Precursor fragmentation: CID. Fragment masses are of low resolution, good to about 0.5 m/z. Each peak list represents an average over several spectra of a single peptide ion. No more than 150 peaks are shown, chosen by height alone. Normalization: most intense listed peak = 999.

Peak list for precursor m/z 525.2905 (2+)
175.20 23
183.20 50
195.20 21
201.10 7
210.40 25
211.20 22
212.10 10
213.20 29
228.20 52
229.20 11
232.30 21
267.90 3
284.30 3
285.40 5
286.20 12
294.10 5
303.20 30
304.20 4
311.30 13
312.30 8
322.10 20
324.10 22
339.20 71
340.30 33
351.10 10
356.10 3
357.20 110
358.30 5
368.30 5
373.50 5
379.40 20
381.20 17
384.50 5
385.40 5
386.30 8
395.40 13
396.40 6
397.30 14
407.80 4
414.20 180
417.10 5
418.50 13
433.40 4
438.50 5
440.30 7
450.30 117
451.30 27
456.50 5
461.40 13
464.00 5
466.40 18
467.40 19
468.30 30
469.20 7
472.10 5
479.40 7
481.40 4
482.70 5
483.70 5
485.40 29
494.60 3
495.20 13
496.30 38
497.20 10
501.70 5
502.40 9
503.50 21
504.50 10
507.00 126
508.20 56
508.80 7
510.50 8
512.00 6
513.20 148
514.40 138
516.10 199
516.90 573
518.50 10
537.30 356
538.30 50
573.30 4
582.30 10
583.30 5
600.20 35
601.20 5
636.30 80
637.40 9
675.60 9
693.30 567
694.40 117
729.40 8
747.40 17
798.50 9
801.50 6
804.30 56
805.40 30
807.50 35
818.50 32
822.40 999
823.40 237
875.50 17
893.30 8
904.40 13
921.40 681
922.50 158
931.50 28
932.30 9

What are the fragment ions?
y1: 175.20
y3: 303.20
y4: 450.30
y5: 537.30
y6: 636.30
y7: 693.30
y8: 822.40
y9: 921.40
b2: 228.20
b3: 357.20
b4: 414.20
b5: 513.20
b6: 600.20
b8: 818.50
y8-H2O: 804.30
b3-H2O: 339.20
b5-NH3: 496.30
precursor-H2O²⁺: 516.10
b3 M+1: 358.30
y4 M+1: 451.30
b5-NH3 M+1: 497.20
y5 M+1: 538.30
b6 M+1: 601.20
y6 M+1: 637.40
y7 M+1: 694.40
y8 M+1: 823.40
y9 M+1: 922.50

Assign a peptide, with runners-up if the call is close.
#1 KVEGVSFAGR - 0.99

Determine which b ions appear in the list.
b2, b3, b4, b5, b6 and b8.

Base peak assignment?
The signal at m/z 822.40 is annotated y8: the last 8 residues (EGVSFAGR), charge 1+.